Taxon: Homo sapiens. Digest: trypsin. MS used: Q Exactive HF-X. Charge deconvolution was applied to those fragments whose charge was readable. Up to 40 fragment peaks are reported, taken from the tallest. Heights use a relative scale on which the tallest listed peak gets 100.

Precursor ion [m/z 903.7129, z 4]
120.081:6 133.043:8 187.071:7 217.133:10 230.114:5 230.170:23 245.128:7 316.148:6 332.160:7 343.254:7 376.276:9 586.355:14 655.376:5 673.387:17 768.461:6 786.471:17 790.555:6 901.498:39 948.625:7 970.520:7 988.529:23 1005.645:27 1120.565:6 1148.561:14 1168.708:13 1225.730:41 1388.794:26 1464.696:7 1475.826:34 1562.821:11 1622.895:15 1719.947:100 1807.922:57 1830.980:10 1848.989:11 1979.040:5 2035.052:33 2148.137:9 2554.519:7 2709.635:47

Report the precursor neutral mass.
Result 3610.822 Da; calc: (m/z − 1.00728) × 4.

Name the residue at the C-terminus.
K, lysine.

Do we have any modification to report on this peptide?
Yes, the peptide has a TMT 6/10/11-plex tag on the N-terminus, carbamidomethylation on C8, a TMT 6/10/11-plex tag on K26 and a TMT 6/10/11-plex tag on K27.

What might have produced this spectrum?
[TMT6plex]-IGWSLDSC[Carbamidomethyl]STQLGEEPFSYGYGGTGK[TMT6plex]K[TMT6plex]
Match confidence: 99%

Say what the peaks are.
120.08 is immonium F | 133.04 is immonium C(cam) | 187.07 is int(GE) | 217.13 is int(PF-CO) | 230.11 is int(TQ) | 230.17 is intact tag | 245.13 is int(PF) | 316.15 is int(SLD) | 332.16 is int(PFS) | 343.25 is b1 | 376.28 is y1 | 586.36 is b3 | 655.38 is b4-H2O | 673.39 is b4 | 768.46 is b5-H2O | 786.47 is b5 | 790.56 is y3 | 901.50 is b6 | 948.63 is y5 | 970.52 is b7-H2O | 988.53 is b7 | 1005.65 is y6 | 1120.57 is a8 | 1148.56 is b8 | 1168.71 is y7 | 1225.73 is y8 | 1388.79 is y9 | 1464.70 is b11 | 1475.83 is y10 | 1622.90 is y11 | 1719.95 is y12 | 1830.98 is y13-H2O | 1848.99 is y13 | 2035.05 is y15 | 2148.14 is y16